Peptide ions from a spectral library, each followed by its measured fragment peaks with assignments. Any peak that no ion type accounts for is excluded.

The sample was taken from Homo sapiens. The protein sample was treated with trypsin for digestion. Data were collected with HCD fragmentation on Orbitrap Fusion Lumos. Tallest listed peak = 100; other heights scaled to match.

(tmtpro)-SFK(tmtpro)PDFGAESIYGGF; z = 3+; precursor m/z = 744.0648
- 120.081;91% "imm(F)"
- 136.076;77% "imm(Y)"
- 166.086;51% "y1"
- 221.092;17% "int YG"
- 223.107;29% "y2"
- 278.113;16% "int YGG"
- 280.129;15% "y3"
- 305.214;17% "whole tag"
- 360.155;16% "int PDF"
- 443.192;13% "y4"
- 486.313;75% "b3^2"
- 592.353;65% "b5^2"
- 665.887;30% "b6^2"
- 694.398;53% "b7^2"
- 729.916;43% "b8^2"
- 794.438;57% "b9^2"
- 828.948;83% "b10-18^2"
- 829.450;100% "b10-18^2+i"
- 837.953;64% "b10^2"
- 838.455;75% "b10^2+i"
- 885.490;11% "b11-18^2"
- 885.992;16% "b11-18^2+i"
Chance of being right: 99%

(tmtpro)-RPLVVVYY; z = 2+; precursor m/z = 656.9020
- 136.076;78% "imm(Y)"
- 182.081;10% "y1"
- 310.212;6% "int PLV"
- 345.144;38% "y2"
- 377.251;8% "b4-17^2"
- 385.764;23% "b4^2"
- 409.281;6% "int PLVV"
- 435.298;83% "b5^2"
- 461.316;9% "b1"
- 484.832;100% "b6^2"
- 566.364;43% "b7^2"
- 654.426;17% "b3-17"
- 742.526;11% "a4"
- 753.494;23% "b4-17"
- 770.521;18% "b4"
- 841.594;27% "a5"
- 852.563;20% "b5-17"
- 869.589;49% "b5"
- 940.662;59% "a6"
- 951.631;7% "b6-17"
- 968.657;52% "b6"
- 1103.725;12% "a7"
- 1131.721;8% "b7"
Chance of being right: 98%

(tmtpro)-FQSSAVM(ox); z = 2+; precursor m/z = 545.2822
- 166.053;100% "y1"
- 201.123;12% "y2-64"
- 265.121;43% "y2"
- 305.214;6% "whole tag"
- 424.288;5% "a1"
- 452.283;43% "b1"
- 513.283;3% "precursor-64^2"
- 552.346;4% "a2"
- 580.341;29% "b2"
- 639.378;4% "a3"
- 649.363;12% "b3-18"
- 667.373;23% "b3"
- 726.410;11% "a4"
- 736.394;39% "b4-18"
- 754.405;57% "b4"
- 797.447;26% "a5"
- 807.431;24% "b5-18"
- 825.441;80% "b5"
- 896.515;7% "a6"
- 924.510;14% "b6"
Chance of being right: 99%